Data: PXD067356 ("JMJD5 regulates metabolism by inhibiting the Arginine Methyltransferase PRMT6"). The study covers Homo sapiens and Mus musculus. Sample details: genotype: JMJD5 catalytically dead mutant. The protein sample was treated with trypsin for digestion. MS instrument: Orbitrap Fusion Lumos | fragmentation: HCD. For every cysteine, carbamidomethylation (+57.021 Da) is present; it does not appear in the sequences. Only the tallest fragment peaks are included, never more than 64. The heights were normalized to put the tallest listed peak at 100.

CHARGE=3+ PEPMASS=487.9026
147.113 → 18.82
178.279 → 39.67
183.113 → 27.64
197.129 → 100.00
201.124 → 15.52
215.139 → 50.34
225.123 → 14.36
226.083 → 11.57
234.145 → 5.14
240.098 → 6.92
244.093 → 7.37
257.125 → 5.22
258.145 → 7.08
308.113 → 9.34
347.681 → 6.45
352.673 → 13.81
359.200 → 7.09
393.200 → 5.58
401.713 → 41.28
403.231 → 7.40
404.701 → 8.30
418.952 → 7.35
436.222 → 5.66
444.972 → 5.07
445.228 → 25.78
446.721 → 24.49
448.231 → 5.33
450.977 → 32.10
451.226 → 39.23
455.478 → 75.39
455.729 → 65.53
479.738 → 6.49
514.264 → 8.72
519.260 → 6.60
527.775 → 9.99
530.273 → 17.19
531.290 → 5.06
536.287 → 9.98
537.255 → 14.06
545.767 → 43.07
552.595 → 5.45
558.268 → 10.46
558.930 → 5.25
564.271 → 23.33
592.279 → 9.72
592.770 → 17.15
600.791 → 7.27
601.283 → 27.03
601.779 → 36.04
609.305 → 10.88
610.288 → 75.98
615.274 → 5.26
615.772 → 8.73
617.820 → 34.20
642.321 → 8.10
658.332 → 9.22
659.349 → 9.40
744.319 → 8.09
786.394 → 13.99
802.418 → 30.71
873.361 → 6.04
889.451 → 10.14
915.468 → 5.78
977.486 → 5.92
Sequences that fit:
1. EIENSSPNRNSSK (99%)
Calculated mass: 1460.6855 Da
Precursor mass error: +0.3 ppm
Cleavages seen: 6 of 12
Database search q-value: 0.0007
Organism: Homo sapiens
Order not fixed by the main ion series: E1-I2, N4-S5, P7-S11
Peaks accounted for: [(610.29, "y11²⁺"), (215.14, "a2"), (545.77, "y10²⁺"), (401.71, "y7²⁺"), (601.78, "y11-NH3²⁺"), (802.42, "y7"), (601.28, "y11-H2O²⁺"), (445.23, "y8²⁺"), (147.11, "y1"), (225.12, "b2-H2O"), (537.26, "y10-NH3²⁺"), (889.45, "y8"), (479.74, "y9-H2O²⁺"), (436.22, "y8-H2O²⁺"), (393.20, "y7-NH3²⁺"), (234.15, "y2")]